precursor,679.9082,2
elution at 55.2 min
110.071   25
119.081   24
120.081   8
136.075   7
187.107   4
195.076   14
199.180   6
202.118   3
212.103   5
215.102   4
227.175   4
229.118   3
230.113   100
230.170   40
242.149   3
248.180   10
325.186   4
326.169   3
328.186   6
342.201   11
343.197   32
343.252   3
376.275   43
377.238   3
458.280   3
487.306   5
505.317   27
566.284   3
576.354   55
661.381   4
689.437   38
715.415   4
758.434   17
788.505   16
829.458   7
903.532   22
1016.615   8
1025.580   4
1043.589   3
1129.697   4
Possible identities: {"TQLIDVIAEK(tmt)": "firm"}
Monoisotopic mass: 1357.8020 Da; Precursor error: -0.1 ppm; Matched intensity: 76%; Order taken from the database: T1-Q2
Explained peaks:
230.113	b2
576.354	y3
376.275	y1
230.170	cleaved tag
689.437	y4
343.197	b3
505.317	y2
903.532	y6
788.505	y5
342.201	int LID
1016.615	y7
199.180	int LI-CO
328.186	int IDV
212.103	b2-H2O
487.306	y2-H2O
227.175	int LI
215.102	int DV
1129.697	y8
325.186	b3-H2O
187.107	int DV-CO
229.118	int ID
202.118	a2
242.149	int QL
326.169	b3-NH3

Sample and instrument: Enzyme used for proteolysis: trypsin.